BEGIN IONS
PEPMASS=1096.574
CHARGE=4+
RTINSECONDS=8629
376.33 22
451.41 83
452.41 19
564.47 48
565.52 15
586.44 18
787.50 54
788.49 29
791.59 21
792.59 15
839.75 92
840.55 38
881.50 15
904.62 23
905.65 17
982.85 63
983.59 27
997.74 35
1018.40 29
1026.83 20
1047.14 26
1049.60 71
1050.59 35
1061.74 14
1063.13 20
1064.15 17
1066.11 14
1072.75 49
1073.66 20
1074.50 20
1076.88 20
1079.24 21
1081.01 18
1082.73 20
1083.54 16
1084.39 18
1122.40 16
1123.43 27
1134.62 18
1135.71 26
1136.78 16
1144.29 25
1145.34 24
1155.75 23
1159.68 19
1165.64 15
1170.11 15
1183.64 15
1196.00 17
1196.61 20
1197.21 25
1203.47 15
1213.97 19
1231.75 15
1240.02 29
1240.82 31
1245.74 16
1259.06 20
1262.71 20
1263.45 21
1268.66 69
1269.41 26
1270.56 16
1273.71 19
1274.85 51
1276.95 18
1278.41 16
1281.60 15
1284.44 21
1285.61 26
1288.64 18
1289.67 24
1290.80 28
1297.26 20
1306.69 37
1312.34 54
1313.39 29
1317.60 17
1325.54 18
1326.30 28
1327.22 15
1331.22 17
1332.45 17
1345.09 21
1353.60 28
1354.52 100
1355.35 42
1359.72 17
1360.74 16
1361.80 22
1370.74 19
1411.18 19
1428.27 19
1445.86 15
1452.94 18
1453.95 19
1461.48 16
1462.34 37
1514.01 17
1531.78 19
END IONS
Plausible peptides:
1. (tmtpro)-APISNPGMSEAGNFGGNSFM(ox)PANGLTVAQNQVLNLIK(tmtpro) - fairly high, 90%
2. (tmtpro)-APISNPGM(ox)SEAGNFGGNSFMPANGLTVAQNQVLNLIK(tmtpro) - very low, 10%
Positional isomers that this scan does not fully resolve.
Modifications: a TMTpro tag on the N-terminus, oxidation on M20 and a TMTpro tag on K37 | Theoretical neutral mass: 4382.2648 Da | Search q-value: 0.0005 | Taxon: Homo sapiens
Peaks accounted for under the best match:
b1 376.33
y1 451.41
y1 M+1 452.41
y2 564.47
y2 M+1 565.52
b3 586.44
b5 787.50
b5 M+1 788.49
y4 791.59
y5 904.62
y5 M+1 905.65
b8 1072.75
b8 M+1 1073.66
b20^2 1144.29
b9 1159.68
y19^2 1196.61
y20^2 1240.02
y8 1245.74
b10 1288.64
y22^2 1325.54
b11 1359.72
b11 M+1 1360.74

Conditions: Taxon: Homo sapiens. The sample: strain: HEK293T; material: cultured cells; extract: AHA-labelled newly synthesized proteins, streptavidin enrichment. Proteolysis: trypsin. Precursors were fragmented using CID; instrument: Orbitrap Fusion Lumos. Fragment masses are of low resolution, good to about 0.5 m/z.